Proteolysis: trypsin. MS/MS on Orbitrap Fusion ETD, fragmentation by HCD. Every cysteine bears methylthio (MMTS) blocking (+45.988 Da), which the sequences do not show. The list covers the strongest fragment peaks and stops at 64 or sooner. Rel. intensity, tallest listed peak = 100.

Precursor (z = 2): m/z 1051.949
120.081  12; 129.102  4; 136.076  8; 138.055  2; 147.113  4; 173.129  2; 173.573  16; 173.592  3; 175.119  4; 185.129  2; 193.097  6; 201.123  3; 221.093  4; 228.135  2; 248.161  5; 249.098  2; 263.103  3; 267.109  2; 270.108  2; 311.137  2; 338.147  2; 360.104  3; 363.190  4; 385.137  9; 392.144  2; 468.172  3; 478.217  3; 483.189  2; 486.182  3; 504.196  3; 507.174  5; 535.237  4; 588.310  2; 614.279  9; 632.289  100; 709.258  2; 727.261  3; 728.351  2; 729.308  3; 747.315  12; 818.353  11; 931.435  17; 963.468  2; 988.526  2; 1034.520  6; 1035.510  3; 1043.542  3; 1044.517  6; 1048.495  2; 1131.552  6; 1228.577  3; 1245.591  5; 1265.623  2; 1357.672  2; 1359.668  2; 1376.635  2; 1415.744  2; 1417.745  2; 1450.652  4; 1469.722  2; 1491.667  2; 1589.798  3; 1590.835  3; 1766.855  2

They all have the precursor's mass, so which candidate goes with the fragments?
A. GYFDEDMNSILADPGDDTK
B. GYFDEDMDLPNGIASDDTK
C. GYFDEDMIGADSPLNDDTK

Option A, GYFDEDMNSILADPGDDTK. How many b and y ions does each candidate match? 17 for A, 10 for B and 10 for C.

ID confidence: almost certain
Explained peaks:
* 147.113 = y1 +K
* 248.161 = y2 +T
* 363.190 = y3 +D
* 478.217 = y4 +D
* 535.237 = y5 +G
* 632.289 = y6 +P
* 747.315 = y7 +D
* 818.353 = y8 +A
* 931.435 = y9 +L
* 1044.517 = y10 +I
* 1131.552 = y11 +S
* 1245.591 = y12 +N
* 1376.635 = y13 +M
* 1491.667 = y14 +D
* 221.093 = b2 +GY
* 483.189 = b4 +FD
* 727.261 = b6 +ED
* 129.102 = y1-H2O
* 614.279 = y6-H2O
* 729.308 = y7-H2O
* 1228.577 = y12-NH3
* 193.097 = a2
* 173.129 = int. SI-CO
* 185.129 = int. LA
* 201.123 = int. SI
* 263.103 = int. FD
* 270.108 = int. DPG
* 311.137 = int. YF
* 360.104 = int. DED
* 385.137 = int. DPGD
* 392.144 = int. FDE
* 486.182 = int. PGDDT
* 507.174 = int. FDED
* 120.081 = immonium F
* 136.076 = immonium Y